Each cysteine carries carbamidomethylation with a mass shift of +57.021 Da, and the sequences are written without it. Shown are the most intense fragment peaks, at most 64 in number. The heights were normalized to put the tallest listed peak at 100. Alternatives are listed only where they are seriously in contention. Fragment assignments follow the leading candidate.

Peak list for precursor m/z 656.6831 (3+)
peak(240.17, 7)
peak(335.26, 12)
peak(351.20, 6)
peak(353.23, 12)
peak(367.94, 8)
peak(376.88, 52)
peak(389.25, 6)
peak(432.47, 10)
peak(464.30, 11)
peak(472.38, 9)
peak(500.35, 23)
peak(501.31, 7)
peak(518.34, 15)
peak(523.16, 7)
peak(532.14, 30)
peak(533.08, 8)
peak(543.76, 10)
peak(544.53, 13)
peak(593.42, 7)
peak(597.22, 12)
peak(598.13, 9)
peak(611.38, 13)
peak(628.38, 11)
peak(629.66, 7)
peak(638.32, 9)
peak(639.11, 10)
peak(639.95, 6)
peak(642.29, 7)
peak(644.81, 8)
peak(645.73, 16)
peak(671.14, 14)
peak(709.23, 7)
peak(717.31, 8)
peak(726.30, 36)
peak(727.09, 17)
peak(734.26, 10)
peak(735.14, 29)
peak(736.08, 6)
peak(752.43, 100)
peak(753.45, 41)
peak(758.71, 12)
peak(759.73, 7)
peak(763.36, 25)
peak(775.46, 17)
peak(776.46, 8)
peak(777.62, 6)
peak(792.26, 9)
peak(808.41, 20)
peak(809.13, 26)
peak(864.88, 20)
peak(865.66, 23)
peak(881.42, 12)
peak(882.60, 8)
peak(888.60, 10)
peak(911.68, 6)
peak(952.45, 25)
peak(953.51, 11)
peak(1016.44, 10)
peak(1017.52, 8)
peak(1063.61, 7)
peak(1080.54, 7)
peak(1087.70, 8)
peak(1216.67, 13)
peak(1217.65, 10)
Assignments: 518.34 is y5 | 752.43 is y7 | 376.88 is y7^2+ | 881.42 is y8 | 952.45 is y9 | 1080.54 is y10 | 597.22 is y11^2+ | 671.14 is y12^2+ | 735.14 is y13^2+ | 808.41 is y14^2+ | 864.88 is y15^2+ | 240.17 is b2 | 353.23 is b3 | 628.38 is b5 | 775.46 is b6 | 888.60 is b7 | 1016.44 is b8 | 1087.70 is b9 | 544.53 is b9^2+ | 1216.67 is b10 | 726.30 is b12^2+ | 911.68 is b16^2+ | 638.32 is y6-NH3 | 1063.61 is y10-NH3 | 335.26 is b3-H2O | 611.38 is b5-NH3 | 500.35 is b4 or y5-H2O | 753.45 is y7 isotope | 776.46 is b6 isotope | 882.60 is y8 isotope | 953.51 is y9 isotope | 1017.52 is b8 isotope | 1217.65 is b10 isotope
First choice: [-17.0265]-QKLFQFLQAEPHNSLGK (confident)
Theoretical neutral mass: 1967.0265 Da
Matched intensity: 64%
Protein match: Enhancer of mRNA-decapping protein 4 (EDC4, Q6P2E9)
Organism: Homo sapiens
Neutral mass: 1967.027 Da
Order not shown by the fragments: Q1-K2, P11-H12, N13-G16

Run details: Material from Homo sapiens was analysed. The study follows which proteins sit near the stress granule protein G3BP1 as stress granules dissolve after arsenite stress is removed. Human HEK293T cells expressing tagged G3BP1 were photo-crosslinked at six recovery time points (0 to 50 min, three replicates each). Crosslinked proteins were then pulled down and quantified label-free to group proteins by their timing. Experimental condition: strain: HEK293T; material: stress granule cores (cells); genotype: Halo-FLAG-G3BP1 expression; treatment: sodium arsenite stress then recovery, VL1 UV crosslinking; dose: 300 µM arsenite, 30 min; extract: anti-FLAG immunoprecipitation of G3BP1-proximal proteins. The proteins had been digested by trypsin. Data were collected with CID fragmentation on LTQ Orbitrap. Fragments were measured at unit resolution, so match them within 0.5 m/z.